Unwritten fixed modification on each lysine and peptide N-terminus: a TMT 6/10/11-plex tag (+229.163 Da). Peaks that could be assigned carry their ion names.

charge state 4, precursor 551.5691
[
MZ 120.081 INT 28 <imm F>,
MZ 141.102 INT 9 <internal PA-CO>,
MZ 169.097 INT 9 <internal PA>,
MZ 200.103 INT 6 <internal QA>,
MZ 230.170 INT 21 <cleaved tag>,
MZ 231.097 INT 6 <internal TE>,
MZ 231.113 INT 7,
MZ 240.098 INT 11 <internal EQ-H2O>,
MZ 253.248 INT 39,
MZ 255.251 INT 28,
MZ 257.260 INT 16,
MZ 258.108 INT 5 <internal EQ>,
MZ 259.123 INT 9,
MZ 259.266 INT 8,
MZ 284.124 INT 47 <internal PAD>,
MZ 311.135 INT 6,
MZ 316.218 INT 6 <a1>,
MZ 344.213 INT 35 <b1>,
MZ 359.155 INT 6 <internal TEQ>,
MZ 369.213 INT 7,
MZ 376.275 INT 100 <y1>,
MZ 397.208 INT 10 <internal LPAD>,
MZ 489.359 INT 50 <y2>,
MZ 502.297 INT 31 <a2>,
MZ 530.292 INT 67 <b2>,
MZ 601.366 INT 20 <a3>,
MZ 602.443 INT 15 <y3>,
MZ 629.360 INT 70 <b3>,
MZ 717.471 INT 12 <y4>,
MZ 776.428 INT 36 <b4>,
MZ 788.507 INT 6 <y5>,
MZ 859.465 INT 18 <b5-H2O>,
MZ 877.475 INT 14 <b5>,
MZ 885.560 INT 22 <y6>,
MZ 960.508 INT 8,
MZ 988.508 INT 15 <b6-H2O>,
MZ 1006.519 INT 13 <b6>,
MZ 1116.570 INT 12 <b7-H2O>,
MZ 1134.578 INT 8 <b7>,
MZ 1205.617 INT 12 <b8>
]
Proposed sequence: NWVFTEQALPADLIK (99%)
Chemical formula: C98[13C]8H165N21[15N]2O27
Mass error: +0.8 ppm
Explained intensity: 85%
Bonds covered: 14 of 14
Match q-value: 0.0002
Neutral mass: 2202.247 Da
Order not shown by the fragments: none

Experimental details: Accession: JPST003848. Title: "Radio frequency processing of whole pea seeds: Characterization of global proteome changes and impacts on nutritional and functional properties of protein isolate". Biological source: Lathyrus oleraceus subsp. oleraceus. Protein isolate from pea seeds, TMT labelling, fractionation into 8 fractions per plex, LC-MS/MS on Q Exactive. Sample details: material: seed protein isolate. Enzymatic digestion was performed using trypsin. The instrument used was Q Exactive.